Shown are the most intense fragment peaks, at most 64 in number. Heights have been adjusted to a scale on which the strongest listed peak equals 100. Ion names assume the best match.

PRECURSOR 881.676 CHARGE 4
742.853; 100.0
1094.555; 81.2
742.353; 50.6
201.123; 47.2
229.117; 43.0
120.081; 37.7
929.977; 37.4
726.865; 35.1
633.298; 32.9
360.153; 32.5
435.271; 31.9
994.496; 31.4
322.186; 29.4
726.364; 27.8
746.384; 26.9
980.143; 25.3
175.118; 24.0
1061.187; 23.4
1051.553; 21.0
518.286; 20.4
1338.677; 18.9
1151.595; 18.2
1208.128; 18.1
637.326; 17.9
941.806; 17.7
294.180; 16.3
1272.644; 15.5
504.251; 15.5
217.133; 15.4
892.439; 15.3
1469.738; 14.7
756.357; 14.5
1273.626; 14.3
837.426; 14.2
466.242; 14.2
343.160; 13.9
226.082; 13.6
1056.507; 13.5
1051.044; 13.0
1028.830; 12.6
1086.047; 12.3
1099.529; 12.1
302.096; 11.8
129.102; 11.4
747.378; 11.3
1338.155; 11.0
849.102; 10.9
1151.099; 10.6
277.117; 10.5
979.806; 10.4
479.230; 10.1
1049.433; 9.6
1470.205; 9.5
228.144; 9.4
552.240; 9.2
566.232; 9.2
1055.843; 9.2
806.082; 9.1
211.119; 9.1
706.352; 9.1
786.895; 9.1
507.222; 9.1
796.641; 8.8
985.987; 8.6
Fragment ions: 175.118 = y1; 466.242 = y3; 518.286 = y8^2; 786.895 = y12^2; 837.426 = y13^2; 929.977 = y15^2; 994.496 = y16^2; 1051.044 = y17^2; 1094.555 = y18^2; 1151.099 = y19^2; 1208.128 = y20^2; 1272.644 = y21^2; 1338.155 = y22^2; 892.439 = y22^3; 979.806 = y24^3; 1028.830 = y25^3; 1061.187 = y26^3; 229.117 = b2; 343.160 = b3; 985.987 = y16-NH3^2; 1086.047 = y18-NH3^2; 201.123 = a2; 277.117 = internal FE; 360.153 = internal PFD; 507.222 = internal PFDF; 120.081 = imm. F; 980.143 = y24^3 13C; 1051.553 = y17^2 13C; 1151.595 = y19^2 13C
ID: VENPFDFMENISLEGKTNFFEKRVGEYQR
Chance of being right: 0.99
Theoretical neutral mass: 3522.6878 Da | Backbone bonds with an ion: 17 of 28 | Protein: Ribonucleoside-diphosphate reductase subunit M2 (RRM2, P31350) | Species: Homo sapiens | Measured neutral mass: 3522.675 Da | Stretches of unproven order: V1-E2, D6-F7, G15-K16, N18-E21, K22-E26, Y27-Q28

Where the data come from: Sampled organism(s): Homo sapiens. Proteins were digested with trypsin. Fragmentation was carried out by HCD.